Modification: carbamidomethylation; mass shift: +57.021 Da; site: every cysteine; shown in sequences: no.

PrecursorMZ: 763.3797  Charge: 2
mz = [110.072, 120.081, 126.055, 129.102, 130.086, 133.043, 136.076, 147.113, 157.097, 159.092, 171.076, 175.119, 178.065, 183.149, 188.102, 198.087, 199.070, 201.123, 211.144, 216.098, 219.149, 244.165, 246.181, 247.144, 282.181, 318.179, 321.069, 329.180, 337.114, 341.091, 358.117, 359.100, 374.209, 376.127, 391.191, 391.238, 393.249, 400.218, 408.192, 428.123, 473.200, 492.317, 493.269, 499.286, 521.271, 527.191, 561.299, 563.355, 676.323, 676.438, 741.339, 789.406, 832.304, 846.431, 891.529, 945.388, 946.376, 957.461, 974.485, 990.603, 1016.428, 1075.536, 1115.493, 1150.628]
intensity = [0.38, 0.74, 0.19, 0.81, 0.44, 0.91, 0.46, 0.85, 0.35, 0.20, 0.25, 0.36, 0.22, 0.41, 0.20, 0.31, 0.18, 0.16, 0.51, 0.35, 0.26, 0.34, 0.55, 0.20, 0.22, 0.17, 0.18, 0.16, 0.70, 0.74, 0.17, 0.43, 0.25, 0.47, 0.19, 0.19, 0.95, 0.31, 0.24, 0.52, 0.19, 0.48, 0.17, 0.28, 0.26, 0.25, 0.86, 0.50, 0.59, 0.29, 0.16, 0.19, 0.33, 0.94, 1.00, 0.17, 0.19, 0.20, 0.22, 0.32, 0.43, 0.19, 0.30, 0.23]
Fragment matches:
147.113,y1 +K
246.181,y2 +V
393.249,y3 +F
492.317,y4 +V
563.355,y5 +A
676.438,y6 +L
891.529,y8 +SQ
990.603,y9 +V
1150.628,y10 +C
216.098,b2 +QS
376.127,b3 +C
129.102,y1-H2O
130.086,y1-NH3
198.087,b2-H2O
199.070,b2-NH3
358.117,b3-H2O
359.100,b3-NH3
832.304,b7-H2O
945.388,b8-H2O
946.376,b8-NH3
1016.428,b9-H2O
1115.493,b10-H2O
188.102,a2
219.149,int VF-CO
247.144,int VF
318.179,int AVF
321.069,int CC
329.180,int SQL
400.218,int SQLA
120.081,imm(F)
133.043,imm(C(cam))
First choice: QSCCVSQLAVFVK
Confidence: high, 99%
Other candidates: none close
Molecular formula: C65H108N18O20S2; Precursor error: +1.3 ppm; Explained intensity: 53%; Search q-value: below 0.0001; Neutral mass: 1524.745 Da

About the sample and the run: The specimen is from Ovis aries. Recorded for this sample: strain: hair sheep. Proteins were cut into peptides with trypsin. Measured on Q Exactive Plus.